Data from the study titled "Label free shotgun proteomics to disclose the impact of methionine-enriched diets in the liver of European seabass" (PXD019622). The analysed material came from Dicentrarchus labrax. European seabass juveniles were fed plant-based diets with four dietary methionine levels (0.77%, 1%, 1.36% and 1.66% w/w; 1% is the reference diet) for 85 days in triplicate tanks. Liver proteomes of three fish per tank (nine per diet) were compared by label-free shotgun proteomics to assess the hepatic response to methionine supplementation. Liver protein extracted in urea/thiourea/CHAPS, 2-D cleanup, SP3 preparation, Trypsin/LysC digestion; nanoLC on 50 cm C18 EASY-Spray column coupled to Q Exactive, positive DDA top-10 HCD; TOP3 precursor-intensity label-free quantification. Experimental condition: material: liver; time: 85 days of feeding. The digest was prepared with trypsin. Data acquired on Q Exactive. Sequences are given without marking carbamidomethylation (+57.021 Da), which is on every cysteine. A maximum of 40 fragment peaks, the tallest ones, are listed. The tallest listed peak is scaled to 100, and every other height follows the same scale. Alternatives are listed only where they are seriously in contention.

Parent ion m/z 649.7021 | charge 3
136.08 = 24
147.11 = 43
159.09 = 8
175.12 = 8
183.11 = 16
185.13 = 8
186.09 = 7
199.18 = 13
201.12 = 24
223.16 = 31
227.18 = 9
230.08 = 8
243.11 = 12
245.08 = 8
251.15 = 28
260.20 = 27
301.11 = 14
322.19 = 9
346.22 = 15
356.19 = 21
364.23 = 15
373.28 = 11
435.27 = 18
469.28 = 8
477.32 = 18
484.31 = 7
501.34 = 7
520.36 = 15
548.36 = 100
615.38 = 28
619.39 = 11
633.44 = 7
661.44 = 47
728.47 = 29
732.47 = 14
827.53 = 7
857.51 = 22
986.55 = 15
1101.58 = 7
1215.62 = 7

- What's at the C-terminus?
  Lysine (K).

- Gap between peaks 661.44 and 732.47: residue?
  Observed difference: 71.03. Matching residue: alanine (A). Residue mass: 71.04.

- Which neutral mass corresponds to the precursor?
  Mass (neutral) 1946.084 Da, computed as (m/z − 1.00728) × 3.

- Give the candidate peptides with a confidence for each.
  {"HILLAIANDEELNQLLK": "99%"}

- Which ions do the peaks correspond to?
  y1 +K = 147.11, y2 +L = 260.20, y3 +L = 373.28, y4 +Q = 501.34, y5 +N = 615.38, y6 +L = 728.47, y7 +E = 857.51, y8 +E = 986.55, y9 +D = 1101.58, y10 +N = 1215.62, b2 +HI = 251.15, b3 +L = 364.23, b4 +L = 477.32, b5 +A = 548.36, b6 +I = 661.44, b7 +A = 732.47, y4-NH3 = 484.31, b3-H2O = 346.22, a2 = 223.16, a5 = 520.36, a6 = 633.44, internal LA = 185.13, internal AN = 186.09, internal IL-CO = 199.18, internal IL = 227.18, internal ND = 230.08, internal NQ = 243.11, internal DE = 245.08, internal AND = 301.11, internal LNQ = 356.19, internal LNQL = 469.28

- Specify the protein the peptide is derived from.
  MacroH2A.1 histone (LOC127364742, A0A8C4ESS2), residues 94 to 110.

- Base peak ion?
  You are looking at b5 at m/z 548.36, which corresponds to the first 5 residues (HILLA), charge 1+.

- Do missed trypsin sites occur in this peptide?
  No missed cleavages.

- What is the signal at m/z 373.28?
  m/z: 373.28 | Ion: y3 | Description: the last 3 residues (LLK), charge 1+